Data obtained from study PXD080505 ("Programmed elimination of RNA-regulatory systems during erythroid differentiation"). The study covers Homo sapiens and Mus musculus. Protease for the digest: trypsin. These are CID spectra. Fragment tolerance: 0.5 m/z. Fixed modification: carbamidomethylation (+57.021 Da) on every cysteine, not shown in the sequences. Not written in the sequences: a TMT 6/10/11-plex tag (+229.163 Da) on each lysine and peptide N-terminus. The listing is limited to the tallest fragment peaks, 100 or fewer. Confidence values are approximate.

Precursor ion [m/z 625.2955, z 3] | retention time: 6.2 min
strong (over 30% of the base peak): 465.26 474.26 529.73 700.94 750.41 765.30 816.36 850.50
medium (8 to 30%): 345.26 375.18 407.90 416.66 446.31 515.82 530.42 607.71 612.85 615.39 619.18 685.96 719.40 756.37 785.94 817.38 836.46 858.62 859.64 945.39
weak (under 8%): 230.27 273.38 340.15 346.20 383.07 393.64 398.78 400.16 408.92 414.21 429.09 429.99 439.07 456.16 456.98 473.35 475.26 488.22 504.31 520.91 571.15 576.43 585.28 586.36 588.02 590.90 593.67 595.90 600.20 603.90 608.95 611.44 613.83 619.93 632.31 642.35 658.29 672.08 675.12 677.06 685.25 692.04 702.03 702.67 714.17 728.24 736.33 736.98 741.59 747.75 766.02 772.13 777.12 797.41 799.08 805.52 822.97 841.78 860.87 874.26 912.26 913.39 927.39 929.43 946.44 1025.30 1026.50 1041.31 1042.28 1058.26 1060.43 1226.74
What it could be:
1. DEPSRDEPSQEAER - 0.99
Modifications: only the fixed ones
Monoisotopic mass: 1872.8653 Da
Precursor error: -0.3 ppm
From protein: Gem-associated protein 5 (Gemin5, Q8BX17)
Organism: Mus musculus
Observed mass: 1872.865 Da
Residues the ladder does not order: P3-S4
Annotated peaks: [(345.26, "b1"), (375.18, "y3"), (407.90, "b5(2+)"), (446.31, "a2"), (465.26, "b6(2+)"), (473.35, "y8(2+)"), (474.26, "b2"), (475.26, "b2 iso1"), (504.31, "y4"), (529.73, "b7(2+)"), (612.85, "b9-H2O(2+)"), (619.18, "precursor-H2O(3+)"), (632.31, "y5"), (658.29, "b4"), (685.96, "b10(2+)"), (700.94, "y12(2+)"), (719.40, "y6"), (750.41, "b11(2+)"), (756.37, "y13-H2O(2+)"), (765.30, "y13(2+)"), (785.94, "b12(2+)"), (797.41, "b5-NH3"), (816.36, "y7"), (817.38, "y7 iso1"), (850.50, "b13(2+)"), (929.43, "b6"), (945.39, "y8"), (946.44, "y8 iso1"), (1060.43, "y9")]